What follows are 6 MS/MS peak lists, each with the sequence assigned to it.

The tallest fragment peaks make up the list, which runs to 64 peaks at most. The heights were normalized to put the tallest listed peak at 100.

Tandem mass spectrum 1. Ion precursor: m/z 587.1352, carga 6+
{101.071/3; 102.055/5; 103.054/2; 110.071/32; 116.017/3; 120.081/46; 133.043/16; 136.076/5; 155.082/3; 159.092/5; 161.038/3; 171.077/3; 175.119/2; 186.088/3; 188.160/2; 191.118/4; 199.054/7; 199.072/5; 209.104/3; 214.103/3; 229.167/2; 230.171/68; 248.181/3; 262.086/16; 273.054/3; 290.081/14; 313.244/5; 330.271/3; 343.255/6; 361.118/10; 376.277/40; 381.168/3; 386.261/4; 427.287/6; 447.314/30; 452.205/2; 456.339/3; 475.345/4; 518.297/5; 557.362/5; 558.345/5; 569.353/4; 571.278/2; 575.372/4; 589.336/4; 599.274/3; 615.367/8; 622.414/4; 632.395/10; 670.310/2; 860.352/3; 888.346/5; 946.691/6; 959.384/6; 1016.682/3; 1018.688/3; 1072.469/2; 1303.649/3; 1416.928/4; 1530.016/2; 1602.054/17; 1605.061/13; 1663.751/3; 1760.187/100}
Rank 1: C[+57.0215]EAFGWHAIIVDGHSVEELC[+57.0215]K[+229.1629]AFGQAK[+229.1629]
Estimated confidence: 90%
Modified residues: carbamidomethylation on C1, carbamidomethylation on C20, a TMT 6/10/11-plex tag on K21 and a TMT 6/10/11-plex tag on K27
Precursor mass error: -0.4 ppm
Source protein: Transketolase (TKT, P29401)
Organism: Homo sapiens
Labelled peaks: Q immonium = 101.07; E immonium = 102.06; H immonium = 110.07; F immonium = 120.08; a1 = 133.04; W immonium = 159.09; int GQ = 186.09; int HA = 209.10; cleaved tag = 230.17; a2 = 262.09; b2 = 290.08; b3 = 361.12; y1 = 376.28; int GWH = 381.17; y2 = 447.31; int GWHA = 452.21; int C[+57.0215]K[+229.1629] = 518.30; y3-H2O = 557.36; y3-NH3 = 558.35; y3 = 575.37; int C[+57.0215]K[+229.1629]A = 589.34; y4-NH3 = 615.37; y4 = 632.40; a7 = 860.35; b7 = 888.35; b8 = 959.38; b9 = 1072.47

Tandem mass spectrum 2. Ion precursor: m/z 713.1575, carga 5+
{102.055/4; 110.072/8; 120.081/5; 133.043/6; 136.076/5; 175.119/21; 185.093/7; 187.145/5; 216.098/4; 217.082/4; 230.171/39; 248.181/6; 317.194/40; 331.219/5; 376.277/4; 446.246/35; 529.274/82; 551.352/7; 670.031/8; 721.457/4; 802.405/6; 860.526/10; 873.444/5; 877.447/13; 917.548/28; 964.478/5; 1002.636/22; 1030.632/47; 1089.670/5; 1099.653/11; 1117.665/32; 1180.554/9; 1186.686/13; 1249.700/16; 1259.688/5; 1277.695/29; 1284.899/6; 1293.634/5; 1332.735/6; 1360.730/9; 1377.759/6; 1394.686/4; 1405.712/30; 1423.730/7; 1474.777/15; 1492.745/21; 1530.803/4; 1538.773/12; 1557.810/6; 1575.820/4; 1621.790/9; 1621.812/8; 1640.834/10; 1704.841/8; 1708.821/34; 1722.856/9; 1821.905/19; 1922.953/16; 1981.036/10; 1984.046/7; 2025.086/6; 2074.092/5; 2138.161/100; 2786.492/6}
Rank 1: [+229.1629]-TN[+0.9840]GK[+229.1629]GISC[+57.0215]M[+15.9949]NTTLSESPFK[+229.1629]C[+57.0215]DPDAAR
Estimated confidence: 99%
Modified residues: a TMT 6/10/11-plex tag on the N-terminus, deamidation on N2, a TMT 6/10/11-plex tag on K4, carbamidomethylation on C8, oxidation on M9, a TMT 6/10/11-plex tag on K19 and carbamidomethylation on C20
Precursor mass error: -0.2 ppm
Source protein: Inorganic pyrophosphatase (PPA1, Q15181)
Organism: Homo sapiens
Labelled peaks: E immonium = 102.06; F immonium = 120.08; C(cam) immonium = 133.04; y1 = 175.12; int SP = 185.09; int NT = 216.10; int SE = 217.08; cleaved tag = 230.17; y3 = 317.19; b1 = 331.22; b2 = 446.25; y5 = 529.27; b4 = 860.53; int PFK[+229.1629]C[+57.0215]D = 877.45; b5 = 917.55; a6 = 1002.64; b6 = 1030.63; a7 = 1089.67; b7-H2O = 1099.65; b7 = 1117.67; a8 = 1249.70; b8-H2O = 1259.69; b8 = 1277.70; b9-CH4SO = 1360.73; y10 = 1405.71; b10-CH4SO = 1474.78; y11 = 1492.75; b10 = 1538.77; b11-CH4SO = 1575.82; y12 = 1621.79; b11-H2O = 1621.81; y13 = 1708.82; b12-H2O = 1722.86; y14 = 1821.91; y15 = 1922.95

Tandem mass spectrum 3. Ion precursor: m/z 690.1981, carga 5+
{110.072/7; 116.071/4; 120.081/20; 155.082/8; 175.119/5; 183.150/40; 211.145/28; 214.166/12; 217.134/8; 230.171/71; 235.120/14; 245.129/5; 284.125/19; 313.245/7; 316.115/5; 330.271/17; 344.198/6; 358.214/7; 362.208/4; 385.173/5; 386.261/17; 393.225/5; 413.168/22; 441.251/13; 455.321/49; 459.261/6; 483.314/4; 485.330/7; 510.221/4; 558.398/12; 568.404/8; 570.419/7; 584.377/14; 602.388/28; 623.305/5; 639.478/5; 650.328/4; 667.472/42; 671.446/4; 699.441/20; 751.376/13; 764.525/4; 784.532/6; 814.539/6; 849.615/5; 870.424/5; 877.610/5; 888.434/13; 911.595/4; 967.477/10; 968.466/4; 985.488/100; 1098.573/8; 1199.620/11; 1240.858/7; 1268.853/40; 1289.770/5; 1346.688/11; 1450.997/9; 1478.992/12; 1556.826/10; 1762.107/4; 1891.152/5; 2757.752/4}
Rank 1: K[+229.1629]PFPLVK[+229.1629]PLPGEEPLFTIPHTQEAFR
Estimated confidence: 90%
Alternative assignments: [+229.1629]-KPFPLVK[+229.1629]PLPGEEPLFTIPHTQEAFR, 5%
Modified residues: a TMT 6/10/11-plex tag on K1 and a TMT 6/10/11-plex tag on K7
Precursor mass error: +0.3 ppm
Source protein: Tyrosine-protein kinase BAZ1B (BAZ1B, Q9UIG0)
Organism: Homo sapiens
Labelled peaks, assuming the first: H immonium = 110.07; F immonium = 120.08; int PG = 155.08; y1 = 175.12; int PL-CO = 183.15; int PL = 211.15; int PF-CO = 217.13; cleaved tag = 230.17; int PH = 235.12; int PF = 245.13; int PGE = 284.13; int GEE = 316.12; a1 = 330.27; int LFT-H2O = 344.20; int FPL = 358.21; int LFT = 362.21; y3 = 393.23; int PGEE = 413.17; b2 = 455.32; int PLFT = 459.26; int PGEEP = 510.22; int K[+229.1629]PL = 568.40; int LVK[+229.1629] = 570.42; b3-H2O = 584.38; b3 = 602.39; int PLPGEE = 623.31; y5 = 650.33; int PLVK[+229.1629] = 667.47; a4 = 671.45; b4 = 699.44; y6 = 751.38; int PLVK[+229.1629]P = 764.53; y7-H2O = 870.42; int PLVK[+229.1629]PL = 877.61; y7 = 888.43; b6 = 911.60; y8-H2O = 967.48; y8-NH3 = 968.47; y8 = 985.49; y9 = 1098.57; y10 = 1199.62; a7 = 1240.86; b7 = 1268.85; y11 = 1346.69; a9 = 1451.00; b9 = 1478.99; y13 = 1556.83; b12 = 1762.11; b13 = 1891.15

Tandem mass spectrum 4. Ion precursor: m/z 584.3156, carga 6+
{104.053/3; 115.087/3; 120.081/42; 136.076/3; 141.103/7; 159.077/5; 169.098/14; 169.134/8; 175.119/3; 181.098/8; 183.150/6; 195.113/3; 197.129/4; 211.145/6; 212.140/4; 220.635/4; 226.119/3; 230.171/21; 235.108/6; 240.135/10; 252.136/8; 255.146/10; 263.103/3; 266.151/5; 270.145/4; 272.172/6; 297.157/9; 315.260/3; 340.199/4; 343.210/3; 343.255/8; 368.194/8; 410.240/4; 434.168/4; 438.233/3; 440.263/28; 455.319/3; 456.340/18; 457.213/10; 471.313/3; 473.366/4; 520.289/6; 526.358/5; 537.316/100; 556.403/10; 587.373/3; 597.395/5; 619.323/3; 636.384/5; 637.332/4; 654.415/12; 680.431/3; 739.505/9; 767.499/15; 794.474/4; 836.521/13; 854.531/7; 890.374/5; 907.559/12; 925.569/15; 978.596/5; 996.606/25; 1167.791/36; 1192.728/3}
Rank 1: K[+229.1629]PAAGLSAAPVPTAPAAGAPLMDFGNDFVPPAPR
Estimated confidence: 85%
Alternative assignments: [+229.1629]-KPAAGLSAAPVPTAPAAGAPLMDFGNDFVPPAPR, 5%
Modified residues: a TMT 6/10/11-plex tag on K1
Precursor mass error: +0.3 ppm
Source protein: Reticulon-4 (RTN4, Q9NQC3)
Organism: Homo sapiens
Labelled peaks, assuming the first: M immonium = 104.05; F immonium = 120.08; int PA-CO = 141.10; int SA = 159.08; int PA = 169.10; int PV-CO = 169.13; y1 = 175.12; int PL-CO = 183.15; int PP = 195.11; int PV = 197.13; int PL = 211.15; y4++ = 220.64; int GAP = 226.12; cleaved tag = 230.17; int DF-CO = 235.11; int PAA = 240.14; int PTA-H2O = 252.14; y2-NH3 = 255.15; int DF = 263.10; int PPA = 266.15; int PTA = 270.15; y2 = 272.17; int PAAG = 297.16; y3 = 343.21; int PAAGA = 368.19; int PAAGL = 410.24; int DFGN = 434.17; int PTAPA = 438.23; y4 = 440.26; b2 = 455.32; int PLMD = 457.21; y5-NH3 = 520.29; b3 = 526.36; y5 = 537.32; b4 = 597.40; y6 = 636.38; b5 = 654.42; a6 = 739.51; b6 = 767.50; b7-H2O = 836.52; b7 = 854.53; b8-H2O = 907.56; b8 = 925.57; b9-H2O = 978.60; b9 = 996.61; b11 = 1192.73

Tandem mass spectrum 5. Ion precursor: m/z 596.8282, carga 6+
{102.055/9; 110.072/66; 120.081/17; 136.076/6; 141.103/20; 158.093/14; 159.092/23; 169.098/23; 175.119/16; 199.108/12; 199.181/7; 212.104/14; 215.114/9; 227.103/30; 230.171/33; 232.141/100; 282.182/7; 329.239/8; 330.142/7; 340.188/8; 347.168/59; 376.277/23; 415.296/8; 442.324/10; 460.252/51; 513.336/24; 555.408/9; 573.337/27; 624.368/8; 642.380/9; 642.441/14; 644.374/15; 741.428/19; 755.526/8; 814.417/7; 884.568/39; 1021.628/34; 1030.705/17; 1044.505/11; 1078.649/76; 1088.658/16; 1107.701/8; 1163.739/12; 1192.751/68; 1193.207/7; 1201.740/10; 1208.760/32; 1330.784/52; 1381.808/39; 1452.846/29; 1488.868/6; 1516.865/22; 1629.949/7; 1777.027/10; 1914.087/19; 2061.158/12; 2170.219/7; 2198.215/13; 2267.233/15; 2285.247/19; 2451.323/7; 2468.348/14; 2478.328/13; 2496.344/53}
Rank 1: [+229.1629]-VLLSLEHGLW[+3.9949]APNLHFHSPNPEIPALLDGR
Estimated confidence: 85%
Modified residues: a TMT 6/10/11-plex tag on the N-terminus and oxidation to kynurenine on W10
Precursor mass error: +0.1 ppm
Source protein: Fatty acid synthase (FASN, P49327)
Organism: Homo sapiens
Labelled peaks: E immonium = 102.06; H immonium = 110.07; F immonium = 120.08; int AP-CO = 141.10; y1-NH3 = 158.09; W immonium = 159.09; int AP = 169.10; y1 = 175.12; int PE-CO = 199.11; int PN = 212.10; y2-NH3 = 215.11; int PE = 227.10; cleaved tag = 230.17; y2 = 232.14; int IPA = 282.18; b1 = 329.24; y3-NH3 = 330.14; int PEI = 340.19; y3 = 347.17; b2 = 442.32; y4 = 460.25; b3 = 555.41; y5 = 573.34; b4 = 642.44; y6 = 644.37; y7 = 741.43; b5 = 755.53; b6 = 884.57; b7 = 1021.63; b8 = 1078.65; b10 = 1381.81; b11 = 1452.85; b14 = 1777.03; b15 = 1914.09; b16 = 2061.16; a17 = 2170.22; b17 = 2198.22; b18-H2O = 2267.23; b18 = 2285.25; a20 = 2468.35; b20-H2O = 2478.33; b20 = 2496.34

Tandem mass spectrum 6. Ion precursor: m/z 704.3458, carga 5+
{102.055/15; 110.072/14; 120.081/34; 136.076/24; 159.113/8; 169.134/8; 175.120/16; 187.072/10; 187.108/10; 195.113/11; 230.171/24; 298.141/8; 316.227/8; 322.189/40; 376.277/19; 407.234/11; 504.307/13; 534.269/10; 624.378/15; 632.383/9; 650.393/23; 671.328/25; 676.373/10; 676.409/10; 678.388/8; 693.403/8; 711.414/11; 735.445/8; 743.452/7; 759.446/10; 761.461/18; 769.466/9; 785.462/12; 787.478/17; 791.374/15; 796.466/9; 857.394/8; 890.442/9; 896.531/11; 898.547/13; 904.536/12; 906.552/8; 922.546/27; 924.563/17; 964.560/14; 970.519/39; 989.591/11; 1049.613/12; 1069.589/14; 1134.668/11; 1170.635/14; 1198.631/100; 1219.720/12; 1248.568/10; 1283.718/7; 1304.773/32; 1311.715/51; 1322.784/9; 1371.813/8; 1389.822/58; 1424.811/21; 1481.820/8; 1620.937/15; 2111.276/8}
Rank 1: [+229.1629]-LRPSGDDVELIGEEEDVSVYDIADHPDFR as its M+1 isotope
Estimated confidence: 90%
Modified residues: a TMT 6/10/11-plex tag on the N-terminus
Source protein: (E3-independent) E2 ubiquitin-conjugating enzyme (UBE2O, Q9C0C9)
Organism: Homo sapiens
Labelled peaks: E immonium = 102.06; H immonium = 110.07; F immonium = 120.08; Y immonium = 136.08; y1 = 175.12; cleaved tag = 230.17; y2 = 322.19; y4 = 534.27; y5 = 671.33; y7 = 857.39; b7 = 970.52; b8 = 1069.59; a9 = 1170.64; b9 = 1198.63; y10 = 1248.57; a10 = 1283.72; b10 = 1311.72; b11 = 1424.81; b12 = 1481.82

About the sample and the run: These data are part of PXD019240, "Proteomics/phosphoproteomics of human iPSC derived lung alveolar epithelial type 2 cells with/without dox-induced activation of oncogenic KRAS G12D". The sample comes from Homo sapiens. The protease used was trypsin. The data come from Q Exactive HF-X. Charge deconvolution was applied to those fragments whose charge was readable.